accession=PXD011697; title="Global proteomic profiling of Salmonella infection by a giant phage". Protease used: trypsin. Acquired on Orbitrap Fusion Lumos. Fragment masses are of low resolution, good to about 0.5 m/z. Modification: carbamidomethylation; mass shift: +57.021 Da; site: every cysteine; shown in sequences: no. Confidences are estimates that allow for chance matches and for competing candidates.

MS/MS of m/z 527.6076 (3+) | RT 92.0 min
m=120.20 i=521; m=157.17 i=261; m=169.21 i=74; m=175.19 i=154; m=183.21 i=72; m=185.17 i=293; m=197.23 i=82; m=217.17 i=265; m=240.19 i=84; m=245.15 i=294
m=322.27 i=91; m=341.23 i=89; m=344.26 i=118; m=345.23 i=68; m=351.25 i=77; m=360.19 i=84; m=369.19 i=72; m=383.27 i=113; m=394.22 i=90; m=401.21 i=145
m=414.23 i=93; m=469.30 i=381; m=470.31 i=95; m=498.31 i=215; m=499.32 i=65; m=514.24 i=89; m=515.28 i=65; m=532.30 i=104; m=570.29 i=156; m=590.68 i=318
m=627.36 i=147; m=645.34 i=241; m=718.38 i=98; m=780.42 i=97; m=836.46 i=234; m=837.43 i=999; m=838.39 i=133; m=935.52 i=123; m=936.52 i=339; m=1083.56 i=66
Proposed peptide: IATDPFVGN[Ammonia-loss]LTFFR - 70%
Matched peaks: 837.43 is y7 | 120.20 is Imm-F | 469.30 is y3 | 936.52 is y8 | 590.68 is y10++ | 185.17 is b2 | 157.17 is a2 or y1-H2O | 645.34 is b6 | 498.31 is b5 | 570.29 is y4 | 175.19 is y1 | 627.36 is b6-H2O | 401.21 is b4 | 838.39 is y7 iso1 | 383.27 is b4-H2O | 780.42 is y6 | 322.27 is y2 | 1083.56 is y9 | 499.32 is b5 iso1